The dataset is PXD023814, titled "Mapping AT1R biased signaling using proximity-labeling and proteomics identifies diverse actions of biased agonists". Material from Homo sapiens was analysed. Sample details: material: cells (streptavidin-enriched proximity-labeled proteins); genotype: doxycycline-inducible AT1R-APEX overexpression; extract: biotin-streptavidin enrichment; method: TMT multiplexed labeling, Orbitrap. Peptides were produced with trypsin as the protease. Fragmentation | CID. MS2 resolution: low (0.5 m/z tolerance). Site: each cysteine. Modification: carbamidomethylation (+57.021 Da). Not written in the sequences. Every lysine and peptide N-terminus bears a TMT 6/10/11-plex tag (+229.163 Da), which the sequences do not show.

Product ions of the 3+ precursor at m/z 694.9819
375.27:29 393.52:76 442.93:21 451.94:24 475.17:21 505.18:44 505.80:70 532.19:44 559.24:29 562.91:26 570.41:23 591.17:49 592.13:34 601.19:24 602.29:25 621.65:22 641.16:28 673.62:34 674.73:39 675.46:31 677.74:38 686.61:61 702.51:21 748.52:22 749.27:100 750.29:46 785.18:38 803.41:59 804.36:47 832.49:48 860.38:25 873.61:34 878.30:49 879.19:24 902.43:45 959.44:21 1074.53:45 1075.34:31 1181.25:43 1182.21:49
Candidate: QGWTTVGDMEGCGHYR
ID confidence: confident, 99%
Modified residues: only the fixed ones
Elemental formula: C85[13C]4H132N25[15N]O28S2
Precursor mass error: -0.6 ppm
Protein match: Misshapen-like kinase 1 (MINK1, Q8N4C8)
Residues: 1105-1120
Protein's organism: Homo sapiens
Residues whose order the peaks leave open: Q1-W3, G11-C12, Y15-R16
Assignments:
y6++ 375.27
b6++ 451.94
y3+ 475.17
y8++ 505.18
y4+ 532.19
y9++ 562.91
y10++ 591.17
b3+ 601.19
y11++ 641.16
y6+ 749.27
y6+ 13C 750.29
b5+ 803.41
y7-H2O+ 860.38
b14++ 873.61
y7+ 878.30
y7+ 13C 879.19
b6+ 902.43
b7+ 959.44
b8+ 1074.53
b8+ 13C 1075.34
y10+ 1181.25